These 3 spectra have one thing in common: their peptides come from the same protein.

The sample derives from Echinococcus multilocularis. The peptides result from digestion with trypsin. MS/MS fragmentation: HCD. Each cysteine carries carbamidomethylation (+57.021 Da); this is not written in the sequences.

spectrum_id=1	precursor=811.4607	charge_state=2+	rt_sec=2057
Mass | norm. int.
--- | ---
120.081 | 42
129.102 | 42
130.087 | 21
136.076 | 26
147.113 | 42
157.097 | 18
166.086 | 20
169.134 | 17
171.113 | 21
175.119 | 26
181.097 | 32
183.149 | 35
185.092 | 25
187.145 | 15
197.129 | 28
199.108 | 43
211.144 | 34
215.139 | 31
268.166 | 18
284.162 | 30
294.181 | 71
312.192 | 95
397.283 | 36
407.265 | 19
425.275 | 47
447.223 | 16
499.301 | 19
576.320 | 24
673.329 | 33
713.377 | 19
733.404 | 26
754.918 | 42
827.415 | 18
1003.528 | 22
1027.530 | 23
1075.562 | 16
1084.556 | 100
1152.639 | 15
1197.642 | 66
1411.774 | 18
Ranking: {"IPTIIGSLNHCGLVK": "99%"}
Ion assignments:
y1-H2O 129.102
y1-NH3 130.087
y1 147.113
int. IG 171.113
int. PT-H2O 181.097
a2 183.149
int. TI-CO 187.145
int. TI-H2O 197.129
int. PT 199.108
b2 211.144
int. TI 215.139
b3-H2O 294.181
b3 312.192
a4 397.283
b4-H2O 407.265
b4 425.275
y5 576.320
y6 713.377
y14^2+ 754.918
y7 827.415
y9 1027.530
y10 1084.556
y11 1197.642
y13 1411.774

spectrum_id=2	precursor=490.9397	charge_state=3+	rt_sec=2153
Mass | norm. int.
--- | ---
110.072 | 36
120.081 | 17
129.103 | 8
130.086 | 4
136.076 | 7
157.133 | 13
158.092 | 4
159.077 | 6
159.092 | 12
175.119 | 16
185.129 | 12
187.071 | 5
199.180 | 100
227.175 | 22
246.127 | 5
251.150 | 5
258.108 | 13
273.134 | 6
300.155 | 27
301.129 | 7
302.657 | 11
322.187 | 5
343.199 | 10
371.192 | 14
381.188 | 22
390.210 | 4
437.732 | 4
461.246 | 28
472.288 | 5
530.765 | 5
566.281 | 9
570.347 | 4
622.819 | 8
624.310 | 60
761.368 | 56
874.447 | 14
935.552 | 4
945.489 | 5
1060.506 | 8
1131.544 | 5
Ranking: {"LILADALHYAQSR": "99%"}
Ion assignments:
H immonium 110.072
Y immonium 136.076
int. LA-CO 157.133
y1-NH3 158.092
int. AD-CO 159.077
y1 175.119
int. LA 185.129
int. AD 187.071
a2 199.180
b2 227.175
int. LH 251.150
int. ADA 258.108
int. HY-CO 273.134
int. LAD 300.155
int. HY 301.129
int. ALH 322.187
int. LADA 371.192
y6^2+ 381.188
y3 390.210
y7^2+ 437.732
y4 461.246
y9^2+ 530.765
y10^2+ 566.281
y11^2+ 622.819
y5 624.310
y6 761.368
y7 874.447
y8 945.489
y9 1060.506
y10 1131.544

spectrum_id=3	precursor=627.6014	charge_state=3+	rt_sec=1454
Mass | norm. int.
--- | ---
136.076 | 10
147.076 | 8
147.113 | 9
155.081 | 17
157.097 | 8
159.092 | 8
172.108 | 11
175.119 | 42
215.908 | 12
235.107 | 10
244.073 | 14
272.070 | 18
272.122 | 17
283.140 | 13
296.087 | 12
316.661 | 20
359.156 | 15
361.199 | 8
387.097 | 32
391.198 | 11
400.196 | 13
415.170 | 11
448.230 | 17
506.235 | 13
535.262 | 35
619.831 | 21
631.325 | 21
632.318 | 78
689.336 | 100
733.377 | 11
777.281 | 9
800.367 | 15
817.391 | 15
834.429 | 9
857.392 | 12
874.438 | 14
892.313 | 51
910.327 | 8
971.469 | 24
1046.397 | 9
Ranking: {"ECDFKDDPGQGPSSWR": "99%"}
Ion assignments:
int. PG 155.081
W immonium 159.092
y1 175.119
b2-H2O 272.070
int. PSS 272.122
int. PGQ 283.140
y5^2+ 316.661
int. KDD 359.156
y2 361.199
b3-H2O 387.097
int. DFK 391.198
y7-H2O^2+ 400.196
y3 448.230
y4 535.262
y5 632.318
y6 689.336
b6-H2O 777.281
y7-NH3 800.367
y7 817.391
y8-NH3 857.392
b7-H2O 892.313
b7 910.327
y9 971.469
b9-H2O 1046.397

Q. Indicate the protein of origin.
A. Leucine aminopeptidase protein (EmuJ_001133600, A0A068YN75).

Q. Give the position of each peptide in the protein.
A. ECDFKDDPGQGPSSWR (116-131), LILADALHYAQSR (407-419), IPTIIGSLNHCGLVK (486-500).

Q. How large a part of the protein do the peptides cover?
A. A total of 44 of 607 residues (7%).